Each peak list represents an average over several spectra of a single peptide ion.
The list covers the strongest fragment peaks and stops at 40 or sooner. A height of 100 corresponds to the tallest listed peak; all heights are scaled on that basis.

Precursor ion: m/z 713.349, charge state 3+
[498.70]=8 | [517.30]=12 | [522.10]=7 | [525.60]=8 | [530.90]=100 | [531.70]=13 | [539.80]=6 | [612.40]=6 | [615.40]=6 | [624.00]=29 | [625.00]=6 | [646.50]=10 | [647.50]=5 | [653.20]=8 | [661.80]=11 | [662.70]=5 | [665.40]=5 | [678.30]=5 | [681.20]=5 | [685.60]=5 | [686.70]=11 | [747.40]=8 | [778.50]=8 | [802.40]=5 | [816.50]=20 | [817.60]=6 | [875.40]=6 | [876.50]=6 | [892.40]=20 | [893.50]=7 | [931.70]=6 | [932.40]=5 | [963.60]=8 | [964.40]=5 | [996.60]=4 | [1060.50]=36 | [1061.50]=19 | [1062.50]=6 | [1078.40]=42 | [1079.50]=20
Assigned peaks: 517.30: y4; 530.90: y9 2+; 539.80: b8 2+; 624.00: y10 2+; 646.50: y5; 647.50: y5 isotope; 661.80: b10 2+; 665.40: b5; 778.50: b6; 816.50: y7; 817.60: y7 isotope; 892.40: b7; 893.50: b7 isotope; 963.60: y8; 964.40: y8 isotope; 1060.50: y9; 1061.50: y9 isotope; 1078.40: b8; 1079.50: b8 isotope
Rank 1: YDRETLNWPM(ox)IGEQLTR (confidence 99%)
Mods: oxidation on M10
Molecular formula: C93H144N26O30S
Calculated monoisotopic mass: 2137.0262 Da
Intensity explained: 73%
Bond coverage: 8 of 16
Taxon: Escherichia coli
Order not shown by the fragments: Y1-T5, I11-G12, Q14-R17

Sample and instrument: Derived from Escherichia coli. Dissociation method: CID. The fragment scans are low resolution (about ±0.5 m/z).